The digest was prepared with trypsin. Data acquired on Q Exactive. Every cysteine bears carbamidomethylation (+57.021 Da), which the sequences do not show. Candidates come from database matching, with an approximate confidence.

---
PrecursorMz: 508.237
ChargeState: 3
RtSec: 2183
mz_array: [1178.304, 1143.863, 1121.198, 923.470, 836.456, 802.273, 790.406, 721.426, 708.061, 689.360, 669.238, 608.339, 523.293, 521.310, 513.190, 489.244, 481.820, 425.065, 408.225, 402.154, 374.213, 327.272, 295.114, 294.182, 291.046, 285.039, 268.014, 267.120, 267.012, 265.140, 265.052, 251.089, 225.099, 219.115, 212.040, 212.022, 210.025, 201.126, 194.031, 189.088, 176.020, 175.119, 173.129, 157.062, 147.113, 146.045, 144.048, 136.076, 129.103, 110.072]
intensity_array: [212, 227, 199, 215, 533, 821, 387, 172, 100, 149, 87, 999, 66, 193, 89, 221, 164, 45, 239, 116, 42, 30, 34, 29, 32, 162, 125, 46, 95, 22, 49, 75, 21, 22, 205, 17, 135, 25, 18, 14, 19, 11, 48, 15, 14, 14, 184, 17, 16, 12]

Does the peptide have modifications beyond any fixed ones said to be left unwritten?
No modifications to list.

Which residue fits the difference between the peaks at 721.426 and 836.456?
gap=115.030; residue=aspartate (D); residue mass=115.027

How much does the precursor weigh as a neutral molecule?
Multiplying (m/z − 1.00728) by 3 gives a neutral mass of 1521.689 Da.

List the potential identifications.
HSCQSSDLSLGGFK - 99%

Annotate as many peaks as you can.
110.072 = Imm-H, 129.103 = y1-H2O, 147.113 = y1, 173.129 = LS-CO internal, 201.126 = LS internal, 225.099 = b2, 294.182 = y2, 408.225 = y4, 513.190 = b4, 521.310 = y5, 608.339 = y6, 669.238 = b6-H2O, 721.426 = y7, 836.456 = y8

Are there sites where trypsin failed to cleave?
There are none.

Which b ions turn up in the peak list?
b2 and b4.

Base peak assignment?
m/z 608.339 is labelled y6, which refers to the last 6 residues (SLGGFK), charge 1+.

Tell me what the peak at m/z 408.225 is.
m/z 408.225 = y4; the last 4 residues (GGFK), charge 1+.